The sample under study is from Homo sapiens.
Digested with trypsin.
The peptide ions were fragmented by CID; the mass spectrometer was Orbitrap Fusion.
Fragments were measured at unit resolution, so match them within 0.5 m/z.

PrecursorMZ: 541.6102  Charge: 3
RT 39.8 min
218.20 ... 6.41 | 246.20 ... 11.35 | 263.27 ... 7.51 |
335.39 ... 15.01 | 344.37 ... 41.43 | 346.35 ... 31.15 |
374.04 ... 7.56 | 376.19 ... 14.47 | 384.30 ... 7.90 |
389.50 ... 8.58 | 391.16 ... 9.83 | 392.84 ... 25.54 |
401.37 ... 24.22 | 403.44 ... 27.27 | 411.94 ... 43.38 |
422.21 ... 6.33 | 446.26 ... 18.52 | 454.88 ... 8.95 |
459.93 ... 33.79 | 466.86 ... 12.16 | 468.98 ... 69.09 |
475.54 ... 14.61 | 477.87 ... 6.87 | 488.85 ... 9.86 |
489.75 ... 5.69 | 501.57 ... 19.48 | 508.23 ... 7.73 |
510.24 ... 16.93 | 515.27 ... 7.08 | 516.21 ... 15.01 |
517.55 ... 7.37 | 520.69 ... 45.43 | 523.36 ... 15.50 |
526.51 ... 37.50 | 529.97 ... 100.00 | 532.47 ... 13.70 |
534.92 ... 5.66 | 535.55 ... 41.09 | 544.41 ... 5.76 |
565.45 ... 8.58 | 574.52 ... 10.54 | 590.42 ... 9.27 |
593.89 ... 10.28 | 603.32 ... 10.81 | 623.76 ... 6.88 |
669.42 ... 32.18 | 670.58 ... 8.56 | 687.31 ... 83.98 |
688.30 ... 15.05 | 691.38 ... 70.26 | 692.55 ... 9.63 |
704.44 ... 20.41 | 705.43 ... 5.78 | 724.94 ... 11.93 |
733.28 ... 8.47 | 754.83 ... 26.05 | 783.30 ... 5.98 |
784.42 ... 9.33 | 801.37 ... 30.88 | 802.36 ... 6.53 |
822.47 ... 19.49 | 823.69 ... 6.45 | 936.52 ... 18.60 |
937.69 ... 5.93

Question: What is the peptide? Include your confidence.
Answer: [+229.1629]-SGK[+42.0106]FMNPTDQAR
P(correct): 99%

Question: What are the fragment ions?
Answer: y2 (246.20) | y6 2+ (344.37) | b4 2+ or a2 (346.35) | y7 2+ (401.37) | b5 2+ (411.94) | y8 2+ (466.86) | b6 2+ (468.98) | b7-H2O 2+ (508.23) | b7 2+ (517.55) | parent-H2O 3+ (535.55) | b3 (544.41) | y6 (687.31) | y6 13C (688.30) | b4 (691.38) | b4 13C (692.55) | b11 2+ (724.94) | y7 (801.37) | y7 13C (802.36) | b5 (822.47) | b6 (936.52) | b6 13C (937.69)

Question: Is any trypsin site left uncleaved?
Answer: There are none.